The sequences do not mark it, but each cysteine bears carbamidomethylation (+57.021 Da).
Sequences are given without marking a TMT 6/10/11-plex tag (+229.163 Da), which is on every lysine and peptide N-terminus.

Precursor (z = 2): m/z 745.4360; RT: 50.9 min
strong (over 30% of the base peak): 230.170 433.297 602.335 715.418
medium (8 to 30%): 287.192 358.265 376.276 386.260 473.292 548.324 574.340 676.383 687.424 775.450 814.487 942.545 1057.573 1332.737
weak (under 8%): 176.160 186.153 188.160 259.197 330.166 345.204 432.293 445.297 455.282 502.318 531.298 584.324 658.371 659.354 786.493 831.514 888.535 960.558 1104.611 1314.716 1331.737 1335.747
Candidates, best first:
1) GVSEIVQN(+0.98)GK, 99%
PTMs: deamidation on N8; Precursor mass error: +1.4 ppm; Intensity explained: 91%; Cleavages seen: 9 of 9; From protein: Fatty acid-binding protein, liver (FABP1, P07148); Protein positions: 37-46; Taxon: Homo sapiens; Order not shown by the fragments: none
Ions assigned: y1 (376.276), y2 (433.297), y3 (548.324), y4 (676.383), y5 (775.450), y6 (888.535), y8 (1104.611), b1 (287.192), b2 (386.260), b3 (473.292), b4 (602.335), b5 (715.418), b6 (814.487), b7 (942.545), b8 (1057.573), y3-NH3 (531.298), y4-H2O (658.371), y4-NH3 (659.354), b3-H2O (455.282), b4-H2O (584.324), a1 (259.197), a2 (358.265), a3 (445.297), a4 (574.340), a5 (687.424), a6 (786.493), internal-SEI (330.166), tag ion (230.170)

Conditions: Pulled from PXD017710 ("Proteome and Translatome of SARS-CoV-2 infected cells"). Origin (species): Homo sapiens. Recorded for this sample: run type: fraction series; material: cells; fraction: 3. The digest was prepared with trypsin. Tandem mass spectra were obtained on Q Exactive HF by means of HCD fragmentation.